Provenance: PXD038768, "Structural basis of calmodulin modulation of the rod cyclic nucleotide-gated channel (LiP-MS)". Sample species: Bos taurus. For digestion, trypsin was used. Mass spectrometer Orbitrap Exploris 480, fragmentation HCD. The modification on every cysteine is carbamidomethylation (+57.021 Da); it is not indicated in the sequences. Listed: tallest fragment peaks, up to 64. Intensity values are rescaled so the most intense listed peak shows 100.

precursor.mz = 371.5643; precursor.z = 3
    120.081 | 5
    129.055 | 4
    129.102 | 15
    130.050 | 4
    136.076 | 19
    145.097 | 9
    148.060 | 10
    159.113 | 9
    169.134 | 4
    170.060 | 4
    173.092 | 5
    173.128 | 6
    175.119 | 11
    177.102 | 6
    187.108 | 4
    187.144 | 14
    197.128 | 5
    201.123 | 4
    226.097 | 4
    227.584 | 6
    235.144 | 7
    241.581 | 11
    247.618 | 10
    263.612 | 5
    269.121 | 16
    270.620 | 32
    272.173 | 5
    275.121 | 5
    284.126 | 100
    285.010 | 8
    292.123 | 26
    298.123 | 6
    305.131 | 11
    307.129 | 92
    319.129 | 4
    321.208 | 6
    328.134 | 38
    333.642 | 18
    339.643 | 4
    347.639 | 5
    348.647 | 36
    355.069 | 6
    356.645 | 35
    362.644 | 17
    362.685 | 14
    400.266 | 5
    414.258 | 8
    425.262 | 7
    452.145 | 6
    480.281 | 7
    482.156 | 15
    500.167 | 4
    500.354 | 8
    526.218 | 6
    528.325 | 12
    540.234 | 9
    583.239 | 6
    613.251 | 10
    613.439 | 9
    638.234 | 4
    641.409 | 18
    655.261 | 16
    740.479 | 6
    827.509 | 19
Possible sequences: {"ATISVLQKPR": 0.90}
Modifications: none
Chemical formula: C49H89N15O14
Explained intensity: 12%
Bond coverage: 8 of 9
Protein's organism: Bos taurus
Specificity: one end was not made by the enzyme
Peaks accounted for:
145.097  a2
173.092  b2
175.119  y1
272.173  y2
321.208  y5^2
400.266  y3
414.258  y7^2
528.325  y4
641.409  y5
740.479  y6
827.509  y7